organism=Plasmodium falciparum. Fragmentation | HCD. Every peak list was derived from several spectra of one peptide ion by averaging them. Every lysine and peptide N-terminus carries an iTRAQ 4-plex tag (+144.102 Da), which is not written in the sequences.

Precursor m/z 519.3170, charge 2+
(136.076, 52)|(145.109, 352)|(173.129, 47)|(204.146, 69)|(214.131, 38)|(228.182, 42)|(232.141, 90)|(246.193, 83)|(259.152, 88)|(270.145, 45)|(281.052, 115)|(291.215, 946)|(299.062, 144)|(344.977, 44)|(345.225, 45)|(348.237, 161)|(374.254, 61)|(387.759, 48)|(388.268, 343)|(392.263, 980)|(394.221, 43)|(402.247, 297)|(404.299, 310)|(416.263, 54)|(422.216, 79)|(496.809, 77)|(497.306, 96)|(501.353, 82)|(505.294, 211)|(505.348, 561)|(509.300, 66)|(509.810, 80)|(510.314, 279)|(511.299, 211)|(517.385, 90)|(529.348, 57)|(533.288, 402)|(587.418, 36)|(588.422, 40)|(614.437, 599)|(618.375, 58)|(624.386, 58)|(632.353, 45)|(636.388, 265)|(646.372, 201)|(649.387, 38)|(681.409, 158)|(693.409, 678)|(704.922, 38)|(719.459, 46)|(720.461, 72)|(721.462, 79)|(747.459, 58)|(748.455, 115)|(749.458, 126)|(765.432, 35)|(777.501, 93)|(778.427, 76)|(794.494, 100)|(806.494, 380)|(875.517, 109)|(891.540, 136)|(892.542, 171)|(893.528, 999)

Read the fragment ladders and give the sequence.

The precursor has m/z 519.3170 and charge 2+, which gives a neutral mass of 1036.619 Da.

y ions read from the C-terminal end; the starting point is water plus a proton (19.018):
y1 291.215: +272.197 = K(+144.10)
y2 392.263: +101.048 = T
y3 505.348: +113.085 = L/I
y4 636.388: +131.040 = M
y5 693.409: +57.021 = G
y6 806.494: +113.085 = L/I
Difference between MH+ and the last y ion: 231.13 = S with the terminal +144.10

b series read N-terminus first; origin at a proton (1.007):
b1 232.141: +231.134 = S with the terminal +144.10
b2 345.225: +113.084 = L/I
b3 402.247: +57.022 = G
b4 533.288: +131.041 = M
b5 646.372: +113.084 = L/I
Delta mass, final b ion to full peptide (MH+ minus water): 373.24 = possibly K(+144.10) + T

The spectrum is assigned to SLGMITK, calculated mass 1036.619 Da. Note that the steps do not separate L from I.

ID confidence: 99%
Annotation:
291.215	y1
392.263	y2
505.348	y3
636.388	y4
693.409	y5
806.494	y6
232.141	b1
345.225	b2
402.247	b3
533.288	b4
646.372	b5
618.375	y4-18
204.146	a1
374.254	a3
505.294	a4
510.314	precursor-18^2
145.109	intact tag